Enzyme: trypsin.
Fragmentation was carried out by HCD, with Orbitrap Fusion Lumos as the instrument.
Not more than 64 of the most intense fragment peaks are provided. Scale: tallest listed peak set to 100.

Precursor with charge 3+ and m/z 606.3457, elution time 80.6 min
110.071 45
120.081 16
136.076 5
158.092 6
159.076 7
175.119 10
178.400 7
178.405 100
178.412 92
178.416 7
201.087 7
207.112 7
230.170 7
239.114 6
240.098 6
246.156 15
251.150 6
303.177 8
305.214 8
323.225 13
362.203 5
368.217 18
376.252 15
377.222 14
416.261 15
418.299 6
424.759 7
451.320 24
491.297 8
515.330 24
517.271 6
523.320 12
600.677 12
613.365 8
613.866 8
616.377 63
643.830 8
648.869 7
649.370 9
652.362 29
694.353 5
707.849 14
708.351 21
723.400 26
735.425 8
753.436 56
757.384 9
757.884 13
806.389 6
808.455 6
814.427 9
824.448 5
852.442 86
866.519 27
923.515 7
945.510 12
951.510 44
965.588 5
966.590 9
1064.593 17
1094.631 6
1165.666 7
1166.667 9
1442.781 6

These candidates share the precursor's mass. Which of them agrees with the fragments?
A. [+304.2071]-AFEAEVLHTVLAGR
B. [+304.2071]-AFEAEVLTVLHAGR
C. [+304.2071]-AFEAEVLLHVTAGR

Choose A, [+304.2071]-AFEAEVLHTVLAGR. Matched b and y ions per candidate: 18 for A, 15 for B and 15 for C.

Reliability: near certain
Peak identities: {"Imm-H": 110.071, "Imm-F": 120.081, "y1-NH3": 158.092, "y1": 175.119, "int. EA": 201.087, "int. HT": 239.114, "int. LH": 251.150, "y3": 303.177, "cleaved tag": 305.214, "y7-H2O 2+": 368.217, "b1": 376.252, "y7 2+": 377.222, "y4": 416.261, "y8-H2O 2+": 424.759, "y5": 515.330, "b2": 523.320, "y6": 616.377, "b3": 652.362, "b4": 723.400, "y7-H2O": 735.425, "y7": 753.436, "a5": 824.448, "b5": 852.442, "y8": 866.519, "a6": 923.515, "b6": 951.510, "y9": 965.588, "b7": 1064.593, "y10": 1094.631, "y11": 1165.666, "y11 isotope": 1166.667}